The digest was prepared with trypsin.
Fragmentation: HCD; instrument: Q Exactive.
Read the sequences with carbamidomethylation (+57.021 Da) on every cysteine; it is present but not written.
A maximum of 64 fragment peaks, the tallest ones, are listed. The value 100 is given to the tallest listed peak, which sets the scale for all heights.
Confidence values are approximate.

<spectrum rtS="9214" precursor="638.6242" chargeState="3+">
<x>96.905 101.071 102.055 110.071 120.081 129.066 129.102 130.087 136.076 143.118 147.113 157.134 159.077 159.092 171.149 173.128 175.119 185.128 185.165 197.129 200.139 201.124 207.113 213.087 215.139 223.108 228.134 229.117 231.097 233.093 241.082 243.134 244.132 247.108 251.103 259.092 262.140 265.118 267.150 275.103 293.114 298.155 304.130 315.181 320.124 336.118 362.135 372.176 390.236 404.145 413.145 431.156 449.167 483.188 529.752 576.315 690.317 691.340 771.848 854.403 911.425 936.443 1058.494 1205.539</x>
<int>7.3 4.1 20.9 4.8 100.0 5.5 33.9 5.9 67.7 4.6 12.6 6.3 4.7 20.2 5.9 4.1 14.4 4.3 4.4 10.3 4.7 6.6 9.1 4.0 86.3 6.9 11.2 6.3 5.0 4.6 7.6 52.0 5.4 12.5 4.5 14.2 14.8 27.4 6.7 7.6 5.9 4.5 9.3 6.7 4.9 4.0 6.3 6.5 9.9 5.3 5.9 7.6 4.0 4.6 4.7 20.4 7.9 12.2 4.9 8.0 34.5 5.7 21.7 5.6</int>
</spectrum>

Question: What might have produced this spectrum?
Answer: {"LEEYSSFFGYDWKDK": 0.99}

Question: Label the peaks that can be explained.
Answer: 147.113 y1 +K; 262.140 y2 +D; 390.236 y3 +K; 576.315 y4 +W; 691.340 y5 +D; 854.403 y6 +Y; 911.425 y7 +G; 1058.494 y8 +F; 529.752 y8++; 690.317 y11++ +SSF; 771.848 y12++ +Y; 243.134 b2 +LE; 372.176 b3 +E; 129.102 y1-H2O; 130.087 y1-NH3; 244.132 y2-H2O; 215.139 a2; 223.108 internal-YS-CO; 231.097 internal-EE-CO; 233.093 internal-YS-H2O; 241.082 internal-EE-H2O; 251.103 internal-YS; 259.092 internal-EE; 265.118 internal-EY-CO; 275.103 internal-EY-H2O; 293.114 internal-EY; 315.181 internal-WK; 336.118 internal-GYD; 483.188 internal-FGYD; 102.055 E immonium; 120.081 F immonium; 136.076 Y immonium; 159.092 W immonium

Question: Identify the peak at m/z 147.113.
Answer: The peak at m/z 147.113 belongs to y1, i.e. the last residue (K), charge 1+.

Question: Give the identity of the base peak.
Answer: Ion: F immonium. m/z: 120.081. Corresponds to the immonium ion of phenylalanine.

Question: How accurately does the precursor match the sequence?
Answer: m/z calculated: 638.6246. Resulting error: -0.6 ppm.